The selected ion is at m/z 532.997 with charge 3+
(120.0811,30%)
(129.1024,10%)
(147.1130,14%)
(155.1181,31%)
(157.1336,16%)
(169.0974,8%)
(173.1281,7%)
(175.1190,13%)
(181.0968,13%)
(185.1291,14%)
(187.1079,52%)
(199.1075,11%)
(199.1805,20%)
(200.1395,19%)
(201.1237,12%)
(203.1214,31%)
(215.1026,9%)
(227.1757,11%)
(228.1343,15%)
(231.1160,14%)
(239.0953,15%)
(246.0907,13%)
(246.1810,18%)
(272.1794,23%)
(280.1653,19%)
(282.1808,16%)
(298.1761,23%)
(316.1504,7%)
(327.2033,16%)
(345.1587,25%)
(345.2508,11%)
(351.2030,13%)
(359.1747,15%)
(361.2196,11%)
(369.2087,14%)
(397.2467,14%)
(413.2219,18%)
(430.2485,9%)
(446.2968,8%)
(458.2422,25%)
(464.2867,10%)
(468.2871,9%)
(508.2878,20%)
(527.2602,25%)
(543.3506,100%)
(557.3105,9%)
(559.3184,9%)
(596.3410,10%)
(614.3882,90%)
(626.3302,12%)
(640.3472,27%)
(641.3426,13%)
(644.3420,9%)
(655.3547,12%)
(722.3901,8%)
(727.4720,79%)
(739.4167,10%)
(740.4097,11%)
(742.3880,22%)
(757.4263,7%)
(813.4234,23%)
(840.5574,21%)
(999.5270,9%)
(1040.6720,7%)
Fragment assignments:
| m/z | ion |
|---|---|
| 147.1130 | y1 +K |
| 246.1810 | y2 +V |
| 345.2508 | y3 +V |
| 173.1281 | y3^2+ |
| 446.2968 | y4 +T |
| 543.3506 | y5 +P |
| 272.1794 | y5^2+ |
| 614.3882 | y6 +A |
| 727.4720 | y7 +I |
| 840.5574 | y8 +L |
| 1040.6720 | y10 +SL |
| 231.1160 | b2 +VM |
| 345.1587 | b3 +N |
| 458.2422 | b4 +L |
| 557.3105 | b5 +V |
| 644.3420 | b6 +S |
| 757.4263 | b7 +L |
| 129.1024 | y1-H2O |
| 626.3302 | b6-H2O |
| 739.4167 | b7-H2O |
| 203.1214 | a2 |
| 430.2485 | a4 |
| 157.1336 | internal IA-CO |
| 169.0974 | internal AP |
| 181.0968 | internal PT-H2O |
| 185.1291 | internal IA |
| 187.1079 | internal VS |
| 199.1075 | internal PT |
| 199.1805 | internal LL-CO |
| 200.1395 | internal NL-CO |
| 201.1237 | internal SL |
| 227.1757 | internal LL |
| 228.1343 | internal NL |
| 246.0907 | internal MN |
| 280.1653 | internal PTV-H2O |
| 282.1808 | internal IAP |
| 298.1761 | internal PTV |
| 327.2033 | internal NLV |
| 359.1747 | internal MNL |
| 397.2467 | internal PTVV |
Candidate: VMNLVSLLIAPTVVK [confident]
Formula: C74H133N17O19S
Calculated mass: 1595.9684 Da
Share of listed intensity explained: 70%
Backbone bonds with an ion: 13 of 14
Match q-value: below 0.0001
Source protein: K(+)-insensitive pyrophosphate-energized proton pump (hppA, Q0RBI5)
Protein positions: 683-697
Residues whose order the peaks leave open: V1-M2

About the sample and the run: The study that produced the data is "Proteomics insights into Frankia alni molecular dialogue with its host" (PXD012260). Derived from Frankia alni ACN14a. Sample details: strain: ACN14a. Protease: trypsin. Instrument | Q Exactive.